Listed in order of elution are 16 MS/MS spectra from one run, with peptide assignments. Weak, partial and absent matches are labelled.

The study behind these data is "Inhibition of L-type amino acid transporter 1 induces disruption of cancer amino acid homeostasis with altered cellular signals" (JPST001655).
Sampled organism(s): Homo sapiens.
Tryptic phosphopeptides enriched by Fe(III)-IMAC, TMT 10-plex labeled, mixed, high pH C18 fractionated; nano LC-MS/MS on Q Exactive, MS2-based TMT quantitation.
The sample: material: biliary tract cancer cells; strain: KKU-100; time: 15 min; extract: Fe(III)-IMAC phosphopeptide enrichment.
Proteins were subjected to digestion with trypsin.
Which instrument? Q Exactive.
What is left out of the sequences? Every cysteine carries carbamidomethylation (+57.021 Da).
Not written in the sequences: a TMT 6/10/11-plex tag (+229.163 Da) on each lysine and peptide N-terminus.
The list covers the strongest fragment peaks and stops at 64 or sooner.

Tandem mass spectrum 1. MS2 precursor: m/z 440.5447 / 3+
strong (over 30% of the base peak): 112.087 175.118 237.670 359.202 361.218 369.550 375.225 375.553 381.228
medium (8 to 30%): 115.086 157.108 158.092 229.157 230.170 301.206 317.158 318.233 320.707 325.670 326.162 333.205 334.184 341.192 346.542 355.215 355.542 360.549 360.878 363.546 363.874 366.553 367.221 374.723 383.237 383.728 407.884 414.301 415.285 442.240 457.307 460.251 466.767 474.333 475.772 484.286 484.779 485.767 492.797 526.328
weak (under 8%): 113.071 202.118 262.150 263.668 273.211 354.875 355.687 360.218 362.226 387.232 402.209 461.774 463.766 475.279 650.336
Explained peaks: y1 at 175.118, y2 at 262.150, y3 at 359.202, b1 at 301.206, b2 at 457.307, b2 2+ at 229.157, y1-H2O at 157.108, y1-NH3 at 158.092, y3-H2O at 341.192, y4-H3PO4 at 442.240, b3-H3PO4 at 526.328, b3-H3PO4 2+ at 263.668, a1 at 273.211, parent-H3PO4 3+ at 407.884, imm R-NH3 at 112.087, cleaved tag at 230.170
Best candidate: ARS[+79.9663]RT[+79.9663]PSR [98%]

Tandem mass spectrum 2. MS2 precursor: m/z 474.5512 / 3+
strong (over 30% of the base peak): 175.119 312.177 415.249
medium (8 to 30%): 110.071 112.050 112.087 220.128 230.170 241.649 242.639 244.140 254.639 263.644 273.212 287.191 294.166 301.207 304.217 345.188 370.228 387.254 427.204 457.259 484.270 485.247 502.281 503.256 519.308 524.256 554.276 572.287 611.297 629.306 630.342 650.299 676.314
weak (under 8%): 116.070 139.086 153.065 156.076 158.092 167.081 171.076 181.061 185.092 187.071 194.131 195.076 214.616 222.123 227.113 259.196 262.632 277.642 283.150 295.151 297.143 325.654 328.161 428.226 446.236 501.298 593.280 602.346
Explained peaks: y1 at 175.119, y2 at 312.177, y3 at 427.204, y4 at 524.256, y4 2+ at 262.632, b1 at 287.191, b2 at 415.249, b3 at 502.281, b4 at 630.342, y1-NH3 at 158.092, y2-H2O at 294.166, y2-NH3 at 295.151, y5-H3PO4 at 593.280, y5-H3PO4 2+ at 297.143, b3-H2O at 484.270, a1 at 259.196, a2 at 387.254, a4 at 602.346, imm H at 110.071, imm R-NH3 at 112.087, cleaved tag at 230.170
Best candidate: GQSQTS[+79.9663]PDHR [80%] or GQSQT[+79.9663]SPDHR [15%]

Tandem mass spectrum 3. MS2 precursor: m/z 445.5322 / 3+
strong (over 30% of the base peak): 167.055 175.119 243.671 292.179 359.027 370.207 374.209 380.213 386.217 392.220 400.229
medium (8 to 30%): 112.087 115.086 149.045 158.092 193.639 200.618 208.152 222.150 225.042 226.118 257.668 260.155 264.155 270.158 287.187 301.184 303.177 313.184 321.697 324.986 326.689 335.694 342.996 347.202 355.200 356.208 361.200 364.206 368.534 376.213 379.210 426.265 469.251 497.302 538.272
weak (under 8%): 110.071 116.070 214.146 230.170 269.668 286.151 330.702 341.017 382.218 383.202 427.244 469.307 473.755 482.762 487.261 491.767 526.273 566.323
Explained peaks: y1 at 175.119, y2 at 303.177, y3 at 400.229, y3 2+ at 200.618, b1 2+ at 193.639, b2 2+ at 222.150, b3 2+ at 257.668, y1-NH3 at 158.092, y2-NH3 at 286.151, y3-H2O at 382.218, y3-NH3 at 383.202, y4-H3PO4 at 469.251, b2-NH3 at 426.265, b3-NH3 at 497.302, b4-H3PO4 2+ at 292.179, b5-H3PO4 2+ at 335.694, imm R-NH3 at 112.087, cleaved tag at 230.170
Best candidate: RGAS[+79.9663]SS[+79.9663]PQR [55%] or RGASS[+79.9663]S[+79.9663]PQR [30%] or RGAS[+79.9663]S[+79.9663]SPQR [15%]

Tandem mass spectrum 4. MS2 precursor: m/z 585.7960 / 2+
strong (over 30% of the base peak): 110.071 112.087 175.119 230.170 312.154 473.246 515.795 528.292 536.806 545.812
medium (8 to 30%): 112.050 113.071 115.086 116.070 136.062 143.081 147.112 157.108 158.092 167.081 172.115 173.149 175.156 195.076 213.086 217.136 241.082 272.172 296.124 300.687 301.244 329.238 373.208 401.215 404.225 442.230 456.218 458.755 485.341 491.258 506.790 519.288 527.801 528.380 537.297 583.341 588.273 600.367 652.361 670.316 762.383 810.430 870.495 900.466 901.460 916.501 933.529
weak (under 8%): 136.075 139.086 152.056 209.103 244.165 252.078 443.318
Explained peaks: y1 at 175.119, y4 at 404.225, b1 at 329.238, b2 at 485.341, b3 at 600.367, y1-H2O at 157.108, y1-NH3 at 158.092, y5-H3PO4 at 473.246, y6-H3PO4 at 588.273, b3-NH3 at 583.341, a1 at 301.244, parent-H3PO4 2+ at 536.806, imm R-NH3 at 112.087, cleaved tag at 230.170
Best candidate: VRDS[+79.9663]TGAR [90%] or VRDST[+79.9663]GAR [5%]

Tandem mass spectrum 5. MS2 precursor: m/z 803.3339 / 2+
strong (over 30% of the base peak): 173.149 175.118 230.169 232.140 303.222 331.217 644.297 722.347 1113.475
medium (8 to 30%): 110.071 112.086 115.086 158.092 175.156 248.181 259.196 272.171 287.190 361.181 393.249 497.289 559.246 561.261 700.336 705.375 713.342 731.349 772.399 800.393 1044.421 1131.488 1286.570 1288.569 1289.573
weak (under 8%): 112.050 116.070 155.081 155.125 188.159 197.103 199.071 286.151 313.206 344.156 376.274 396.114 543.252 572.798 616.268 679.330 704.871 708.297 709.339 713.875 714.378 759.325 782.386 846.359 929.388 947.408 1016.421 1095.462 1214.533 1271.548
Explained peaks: y1 at 175.118, y2 at 232.140, y3 at 361.181, y5 at 561.261, y6 at 708.297, b1 at 331.217, y1-NH3 at 158.092, y3-NH3 at 344.156, y5-H2O at 543.252, y6-CH4SO at 644.297, y7-CH4SO at 759.325, y8-CH4SO at 846.359, y9-CH4SO at 947.408, b3-H3PO4 at 497.289, b6-H3PO4 at 800.393, a1 at 303.222, imm R-NH3 at 112.086, cleaved tag at 230.169
Best candidate: TPS[+79.9663]TSDM[+15.9949]AEEGR [60%] or TPSTS[+79.9663]DM[+15.9949]AEEGR [25%] or TPST[+79.9663]SDM[+15.9949]AEEGR [15%]

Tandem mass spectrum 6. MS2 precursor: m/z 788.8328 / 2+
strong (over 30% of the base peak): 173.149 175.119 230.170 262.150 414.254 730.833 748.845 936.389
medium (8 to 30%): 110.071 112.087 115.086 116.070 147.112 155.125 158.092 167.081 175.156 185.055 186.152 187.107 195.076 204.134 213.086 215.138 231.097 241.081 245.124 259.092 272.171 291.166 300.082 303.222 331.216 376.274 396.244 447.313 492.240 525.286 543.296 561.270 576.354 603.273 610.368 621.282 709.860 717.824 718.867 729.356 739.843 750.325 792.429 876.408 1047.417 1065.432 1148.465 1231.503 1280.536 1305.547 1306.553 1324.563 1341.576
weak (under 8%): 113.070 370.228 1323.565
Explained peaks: y1 at 175.119, y2 at 262.150, y4 at 492.240, y5 at 621.282, y6 at 750.325, y8 at 936.389, y9 at 1065.432, b1 at 331.216, y1-NH3 at 158.092, y2-NH3 at 245.124, y5-H2O at 603.273, y9-H2O at 1047.417, y10-H3PO4 at 1148.465, b2-H3PO4 at 414.254, b3-H3PO4 at 543.296, b5-H3PO4 at 729.356, a1 at 303.222, parent-H3PO4 2+ at 739.843, imm R-NH3 at 112.087, cleaved tag at 230.170
Best candidate: TT[+79.9663]EGEEETESR [99%]

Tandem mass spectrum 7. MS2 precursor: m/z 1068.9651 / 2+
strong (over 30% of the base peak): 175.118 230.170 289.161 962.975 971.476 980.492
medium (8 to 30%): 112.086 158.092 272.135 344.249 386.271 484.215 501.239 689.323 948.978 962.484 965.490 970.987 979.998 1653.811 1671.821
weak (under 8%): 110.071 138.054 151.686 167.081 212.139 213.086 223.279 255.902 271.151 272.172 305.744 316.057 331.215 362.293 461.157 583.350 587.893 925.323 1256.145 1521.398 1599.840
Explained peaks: y1 at 175.118, y2 at 289.161, y4 at 501.239, y6 at 689.323, b1 at 386.271, y1-NH3 at 158.092, y2-H2O at 271.151, y2-NH3 at 272.135, y4-NH3 at 484.215, b3-H3PO4 at 583.350, imm R-NH3 at 112.086, cleaved tag at 230.170
Best candidate: RQS[+79.9663]SGS[+79.9663]ATNVASTPDNR [15%] or RQS[+79.9663]SGSAT[+79.9663]NVASTPDNR [15%] or RQS[+79.9663]S[+79.9663]GSATNVASTPDNR [15%] or RQS[+79.9663]SGSATNVAST[+79.9663]PDNR [5%] or something else [50%]

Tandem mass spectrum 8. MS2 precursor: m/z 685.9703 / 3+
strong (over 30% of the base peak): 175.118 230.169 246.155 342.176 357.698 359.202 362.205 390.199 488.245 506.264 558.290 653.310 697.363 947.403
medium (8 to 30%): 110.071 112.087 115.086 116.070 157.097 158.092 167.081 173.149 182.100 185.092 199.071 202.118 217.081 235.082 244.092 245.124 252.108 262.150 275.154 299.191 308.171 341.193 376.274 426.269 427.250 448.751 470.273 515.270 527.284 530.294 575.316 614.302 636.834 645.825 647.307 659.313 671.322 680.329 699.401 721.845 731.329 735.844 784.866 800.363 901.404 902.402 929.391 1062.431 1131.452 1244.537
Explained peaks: y1 at 175.118, y2 at 262.150, y3 at 359.202, y4 at 488.245, y6 at 731.329, y8 at 947.403, y9 at 1062.431, b1 at 390.199, b3 at 558.290, b4 2+ at 357.698, y1-NH3 at 158.092, y2-NH3 at 245.124, y3-H2O at 341.193, y3-NH3 at 342.176, y8-H2O at 929.391, y10-H3PO4 at 1131.452, y11-H3PO4 at 1244.537, y14-H3PO4 2+ at 784.866, b4-NH3 at 697.363, b6-H3PO4 2+ at 448.751, b7-H3PO4 2+ at 506.264, b9-H3PO4 2+ at 614.302, b10-H3PO4 2+ at 671.322, b11-H3PO4 2+ at 735.844, b12-H3PO4 2+ at 800.363, a1 at 362.205, a3 at 530.294, parent-H3PO4 3+ at 653.310, int PS-CO at 157.097, int PS-H2O at 167.081, int PS at 185.092, int SE-H2O at 199.071, int SE at 217.081, int EN at 244.092, imm R-NH3 at 112.087, cleaved tag at 230.169
Best candidate: CPARLS[+79.9663]DSENEEPSR [99%]

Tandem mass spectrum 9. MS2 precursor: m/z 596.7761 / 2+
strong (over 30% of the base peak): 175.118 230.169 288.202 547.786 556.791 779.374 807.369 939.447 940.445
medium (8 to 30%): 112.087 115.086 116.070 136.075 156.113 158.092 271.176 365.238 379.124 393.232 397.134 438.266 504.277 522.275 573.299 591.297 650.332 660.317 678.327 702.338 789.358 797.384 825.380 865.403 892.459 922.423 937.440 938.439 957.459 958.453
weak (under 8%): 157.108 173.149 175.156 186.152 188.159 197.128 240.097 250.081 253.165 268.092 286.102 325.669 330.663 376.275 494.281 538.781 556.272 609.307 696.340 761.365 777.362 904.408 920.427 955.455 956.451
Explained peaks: y1 at 175.118, y2 at 288.202, y4 at 504.277, b1 at 393.232, b2 at 522.275, y1-H2O at 157.108, y1-NH3 at 158.092, y2-NH3 at 271.176, y5-H3PO4 at 573.299, y6-H3PO4 at 702.338, b3-H3PO4 at 591.297, b4-H3PO4 at 678.327, b5-H3PO4 at 807.369, a1 at 365.238, a2 at 494.281, parent-H3PO4 2+ at 547.786, imm R-NH3 at 112.087, imm Y at 136.075, cleaved tag at 230.169
Best candidate: YES[+79.9663]SEIR [85%] or YESS[+79.9663]EIR [15%]

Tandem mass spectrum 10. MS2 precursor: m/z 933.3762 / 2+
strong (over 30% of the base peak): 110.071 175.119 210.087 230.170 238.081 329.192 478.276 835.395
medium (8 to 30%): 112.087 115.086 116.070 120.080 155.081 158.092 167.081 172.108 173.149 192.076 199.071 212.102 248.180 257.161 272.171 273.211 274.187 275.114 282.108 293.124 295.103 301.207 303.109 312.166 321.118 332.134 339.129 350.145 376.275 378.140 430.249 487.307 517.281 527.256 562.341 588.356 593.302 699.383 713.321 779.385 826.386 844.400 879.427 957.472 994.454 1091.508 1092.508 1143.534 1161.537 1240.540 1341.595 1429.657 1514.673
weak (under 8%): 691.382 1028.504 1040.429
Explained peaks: y1 at 175.119, y3 at 329.192, b1 at 301.207, b2 at 430.249, b3 at 517.281, y1-NH3 at 158.092, y3-NH3 at 312.166, y5-H3PO4 at 527.256, y7-H3PO4 at 713.321, b5-H3PO4 at 699.383, b7-H3PO4 at 957.472, b8-H3PO4 at 1028.504, b9-H3PO4 at 1143.534, a1 at 273.211, imm R-NH3 at 112.087, cleaved tag at 230.170
Best candidate: AESIS[+79.9663]EEADS[+79.9663]EPGR [98%]

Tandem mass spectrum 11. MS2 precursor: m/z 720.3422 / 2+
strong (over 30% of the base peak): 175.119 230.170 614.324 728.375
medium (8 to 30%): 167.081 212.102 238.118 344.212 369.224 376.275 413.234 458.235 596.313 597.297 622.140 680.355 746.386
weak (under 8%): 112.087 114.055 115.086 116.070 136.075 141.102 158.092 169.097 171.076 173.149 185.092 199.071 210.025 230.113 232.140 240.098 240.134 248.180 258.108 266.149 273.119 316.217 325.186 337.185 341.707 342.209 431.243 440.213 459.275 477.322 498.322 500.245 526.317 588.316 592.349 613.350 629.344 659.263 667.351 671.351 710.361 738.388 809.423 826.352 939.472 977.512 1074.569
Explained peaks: y1 at 175.119, y5 at 614.324, b1 at 344.212, b2 at 431.243, b5 at 826.352, y1-NH3 at 158.092, y2-NH3 at 273.119, y4-NH3 at 500.245, y5-H2O at 596.313, y5-NH3 at 597.297, b2-H2O at 413.234, b3-H2O at 526.317, b4-H3PO4 at 613.350, b5-H3PO4 at 728.375, b7-H3PO4 at 939.472, a1 at 316.217, parent-H3PO4 2+ at 671.351, int PN at 212.102, int PNI at 325.186, int DPNI at 440.213, imm R-NH3 at 112.087, cleaved tag at 230.170
Best candidate: NSLS[+79.9663]DPNIDR [65%] or NS[+79.9663]LSDPNIDR [30%]

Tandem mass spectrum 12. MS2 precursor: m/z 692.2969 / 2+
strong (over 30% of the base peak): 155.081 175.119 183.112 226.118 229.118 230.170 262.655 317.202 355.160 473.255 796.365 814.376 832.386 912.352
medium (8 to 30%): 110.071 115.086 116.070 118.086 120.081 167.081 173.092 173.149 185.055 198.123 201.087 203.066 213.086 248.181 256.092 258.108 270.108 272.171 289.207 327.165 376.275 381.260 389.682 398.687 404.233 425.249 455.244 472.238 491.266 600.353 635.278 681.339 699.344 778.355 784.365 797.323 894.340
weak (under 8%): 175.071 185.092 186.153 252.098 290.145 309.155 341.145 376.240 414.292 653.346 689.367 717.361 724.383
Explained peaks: y1 at 118.086, y5 at 472.238, b1 at 317.202, b2 at 404.233, b5 at 797.323, b6 at 912.352, y2-H2O at 229.118, b3-H3PO4 at 473.255, b5-H3PO4 at 699.344, b6-H3PO4 at 814.376, b6-H2O at 894.340, a1 at 289.207, a2 at 376.240, int PGA at 226.118, int GAE at 258.108, int DPG at 270.108, int DPGA at 341.145, int PGAE at 355.160, cleaved tag at 230.170
Best candidate: SSS[+79.9663]PEDPGAEV [99%]

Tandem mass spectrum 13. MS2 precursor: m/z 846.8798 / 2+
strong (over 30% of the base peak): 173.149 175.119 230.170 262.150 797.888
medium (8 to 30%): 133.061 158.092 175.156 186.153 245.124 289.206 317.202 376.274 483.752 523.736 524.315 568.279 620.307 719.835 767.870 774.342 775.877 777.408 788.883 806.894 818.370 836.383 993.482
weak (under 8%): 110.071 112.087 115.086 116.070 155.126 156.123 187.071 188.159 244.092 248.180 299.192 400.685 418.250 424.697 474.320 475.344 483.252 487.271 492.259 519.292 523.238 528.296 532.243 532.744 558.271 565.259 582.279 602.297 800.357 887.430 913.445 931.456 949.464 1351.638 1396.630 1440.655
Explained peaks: y1 at 175.119, y2 at 262.150, y5 at 565.259, y7 at 777.408, y9 at 993.482, b1 at 317.202, b2 at 418.250, y1-NH3 at 158.092, y2-NH3 at 245.124, b3-H3PO4 at 487.271, b4-H3PO4 at 602.297, b6-H3PO4 at 818.370, b7-H3PO4 at 931.456, a1 at 289.206, parent-H3PO4 2+ at 797.888, imm R-NH3 at 112.087, cleaved tag at 230.170
Best candidate: STS[+79.9663]DTDLVTSDSR [90%]

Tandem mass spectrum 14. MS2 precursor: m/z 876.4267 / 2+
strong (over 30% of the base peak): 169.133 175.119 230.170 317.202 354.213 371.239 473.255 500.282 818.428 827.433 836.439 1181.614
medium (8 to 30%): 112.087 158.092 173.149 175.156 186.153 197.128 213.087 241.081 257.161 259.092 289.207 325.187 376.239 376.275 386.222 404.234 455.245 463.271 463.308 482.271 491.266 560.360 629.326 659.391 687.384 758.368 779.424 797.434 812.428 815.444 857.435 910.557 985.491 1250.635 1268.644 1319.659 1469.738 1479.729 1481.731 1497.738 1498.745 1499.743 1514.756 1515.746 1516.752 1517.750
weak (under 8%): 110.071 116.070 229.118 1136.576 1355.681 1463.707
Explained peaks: y1 at 175.119, y3 at 371.239, y4 at 500.282, y5 at 629.326, y6 at 758.368, y7 at 857.435, y8 at 985.491, y10 at 1181.614, b1 at 317.202, b2 at 404.234, y1-NH3 at 158.092, y2-NH3 at 257.161, y3-NH3 at 354.213, y4-H2O at 482.271, y11-H3PO4 at 1250.635, b2-H2O at 386.222, b3-H3PO4 at 473.255, b6-H3PO4 at 797.434, a1 at 289.207, a2 at 376.239, parent-H3PO4 2+ at 827.433, int PV-CO at 169.133, int PV at 197.128, int VE at 229.118, int EE-H2O at 241.081, int EE at 259.092, int PVQ at 325.187, imm R-NH3 at 112.087, cleaved tag at 230.170
Best candidate: SSS[+79.9663]PVQVEEEPVR [95%]

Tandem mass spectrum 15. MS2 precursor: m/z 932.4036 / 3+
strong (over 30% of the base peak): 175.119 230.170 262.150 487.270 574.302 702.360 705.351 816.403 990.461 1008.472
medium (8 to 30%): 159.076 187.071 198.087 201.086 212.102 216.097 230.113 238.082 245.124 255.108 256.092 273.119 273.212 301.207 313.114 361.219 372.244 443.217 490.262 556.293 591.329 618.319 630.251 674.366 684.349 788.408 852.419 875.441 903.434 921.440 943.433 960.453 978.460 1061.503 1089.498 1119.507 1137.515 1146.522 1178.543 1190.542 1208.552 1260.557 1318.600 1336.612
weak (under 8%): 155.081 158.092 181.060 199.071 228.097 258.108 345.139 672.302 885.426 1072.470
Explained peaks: y1 at 175.119, y2 at 262.150, y3 at 361.219, y4 at 490.262, y5 at 618.319, y6 at 705.351, y7 at 852.419, b1 at 301.207, b2 at 372.244, b3 at 487.270, b4 at 574.302, b5 at 702.360, b6 at 816.403, b7 at 903.434, b8 at 960.453, b9 at 1089.498, b10 at 1146.522, b11 at 1260.557, y1-NH3 at 158.092, y2-NH3 at 245.124, y8-H3PO4 at 921.440, y9-H3PO4 at 1008.472, y10-H3PO4 at 1137.515, y11-H3PO4 at 1208.552, y13-H3PO4 at 1336.612, b4-H2O at 556.293, b5-H2O at 684.349, b7-H2O at 885.426, b8-NH3 at 943.433, b9-NH3 at 1072.470, a1 at 273.212, a5 at 674.366, a6 at 788.408, a7 at 875.441, a9 at 1061.503, int TG at 159.076, int AD at 187.071, int SQ-H2O at 198.087, int AE at 201.086, int TGA-H2O at 212.102, int SQ at 216.097, int TGA at 230.113, int GNT-H2O at 255.108, int QE at 258.108, int GNT at 273.119, int SQE at 345.139, cleaved tag at 230.170
Best candidate: AADSQNSGEGNTGAAESS[+79.9663]FSQEVSR [95%]

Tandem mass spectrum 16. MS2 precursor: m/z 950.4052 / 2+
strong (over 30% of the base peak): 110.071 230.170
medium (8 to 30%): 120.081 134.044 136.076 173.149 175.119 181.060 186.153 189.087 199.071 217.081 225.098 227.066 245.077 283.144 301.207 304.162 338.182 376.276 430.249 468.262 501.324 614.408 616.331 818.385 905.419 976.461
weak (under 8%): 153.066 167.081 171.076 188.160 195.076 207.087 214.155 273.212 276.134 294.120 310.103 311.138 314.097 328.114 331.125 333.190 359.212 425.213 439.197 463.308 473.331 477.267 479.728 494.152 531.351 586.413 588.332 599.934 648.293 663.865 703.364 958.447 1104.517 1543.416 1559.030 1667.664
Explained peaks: b1 at 301.207, b2 at 430.249, b3 at 616.331, b4 at 703.364, b5 at 818.385, b6 at 905.419, b7 at 976.461, b8 at 1104.517, y3-H3PO4 at 338.182, y4-H3PO4 at 425.213, b7-H2O at 958.447, a1 at 273.212, a3 at 588.332, imm H at 110.071, cleaved tag at 230.170
Best candidate: AEWSDSAQGSESHS[+79.9663]L [75%] or AEWSDSAQGSES[+79.9663]HSL [20%]